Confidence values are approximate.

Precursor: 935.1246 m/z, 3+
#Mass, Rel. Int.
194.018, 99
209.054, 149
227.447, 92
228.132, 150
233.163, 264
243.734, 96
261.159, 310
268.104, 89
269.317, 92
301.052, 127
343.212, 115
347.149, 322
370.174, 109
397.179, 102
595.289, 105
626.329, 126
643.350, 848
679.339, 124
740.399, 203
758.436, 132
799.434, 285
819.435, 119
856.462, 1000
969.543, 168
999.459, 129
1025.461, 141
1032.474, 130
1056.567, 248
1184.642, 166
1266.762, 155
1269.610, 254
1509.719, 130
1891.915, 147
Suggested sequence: KYASLDAEM[+15.9949]VANYFQSLGGVPASNVR
Certainty: 0.90
Next best: none
Molecular formula: C123H191N33O40S | Calculated mass: 2802.3647 Da | Share of listed intensity explained: 47% | Bonds covered: 7 of 25 | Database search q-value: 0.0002 | Protein match: Peptidase C14 caspase domain-containing protein (NITMOv2_3684, A0A0K2GGK9) | Taxon: Nitrospira moscoviensis | Residues whose order the peaks leave open: K1-M9, V10-F14, G19-V20, P21-R26
Matched peaks:
y6+	643.350
y8+	799.434
y9+	856.462
y10+	969.543
y11+	1056.567
y12+	1184.642
b9+	1025.461
y6-NH3+	626.329
int LGG	228.132

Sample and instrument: Sample source (organism): Nitrospira moscoviensis. Conditions of this sample: run type: fraction series; strain: M-1; genome: NZ_CP011801.1; material: cells; medium: NOB mineral salts medium with nitrite; setting: membrane bioreactor, steady state; extract: soluble protein fraction, high pH reversed-phase fractionated; fraction: high pH fraction 7. The protease here was trypsin. MS instrument: Q Exactive.